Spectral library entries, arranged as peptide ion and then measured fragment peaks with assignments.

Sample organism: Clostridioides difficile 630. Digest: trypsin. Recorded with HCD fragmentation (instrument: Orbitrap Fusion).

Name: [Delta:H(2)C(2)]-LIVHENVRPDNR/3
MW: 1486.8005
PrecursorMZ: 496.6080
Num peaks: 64
166.061 6
173.129 3
173.428 4
173.447 7
175.119 10 y1
197.201 3
201.123 2
209.140 4 VH-CO internal
211.180 3
220.108 4
225.196 100 a2
237.135 12 VH internal
239.113 2 HE-CO internal
253.191 23 b2
258.145 2
267.109 5 HE internal
272.135 13 y2-NH3
289.162 87 y2
299.135 2
366.175 4 VHE internal
379.524 7 y9³⁺
412.546 2 y10³⁺
424.704 4
427.218 2 y7-NH3²⁺
435.731 8 y7²⁺
480.222 3 VHEN internal
484.217 2 y4-NH3
500.253 13 y8²⁺
501.243 11 y4
518.281 2
538.766 3
551.757 2
557.837 2
559.775 2 y9-H2O²⁺
560.270 13 y9-NH3²⁺
568.782 43 y9²⁺
579.289 2
582.302 4
593.340 3
600.808 2
609.316 3 y10-H2O²⁺
609.805 11 y10-NH3²⁺
618.316 86 y10²⁺
623.310 3
636.322 2
640.313 3 y5-NH3
674.863 3 y11²⁺
692.406 2
711.347 7
735.395 4
810.421 2
831.370 2
848.401 15
853.421 6 y7-NH3
875.489 4
939.468 4
947.471 37
965.453 2
982.470 10 y8-NH3
999.498 2 y8
1060.555 3
1061.527 3
1062.517 2
1079.505 4
How sure: 0.85

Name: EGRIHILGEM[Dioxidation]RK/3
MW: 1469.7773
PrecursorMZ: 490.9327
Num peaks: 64
147.113 2 y1
166.061 4
173.128 4
173.430 9
173.449 8
175.118 3
177.102 3
199.181 6
201.124 2
223.156 9 IH-CO internal
234.123 3
251.150 12 IH internal
274.158 35
283.165 34
288.156 9 b5-H2O²⁺
297.161 38 b5²⁺
303.213 2 y2
326.658 4 y5²⁺
333.852 5
338.150 6
339.706 17
343.172 5 b3
344.698 3 b6-H2O²⁺
353.704 11 b6²⁺
364.233 3 IHI internal
371.544 3
383.201 7 y6²⁺
410.247 4 b7²⁺
426.209 4
428.259 4 a4
442.233 3
448.235 2 y3-H2O
449.217 4 y3-NH3
456.255 4 b4
464.271 3 GRIH internal
466.243 11 y3
476.276 2
506.199 2 GEM[Dioxidation]R internal
524.213 25
549.324 4
557.310 2
565.320 13 a5
572.316 3
575.304 13 b5-H2O
593.316 100 b5
595.310 8
603.813 3
604.307 3
619.290 4
626.364 3
635.282 8 y5-NH3
636.301 5
637.297 26
652.308 63 y5
670.401 2
678.405 8 a6
679.397 3
706.397 9 b6
732.364 2
748.369 7 y6-NH3
749.386 6
751.371 3
765.392 56 y6
878.472 6 y7
How sure: 0.90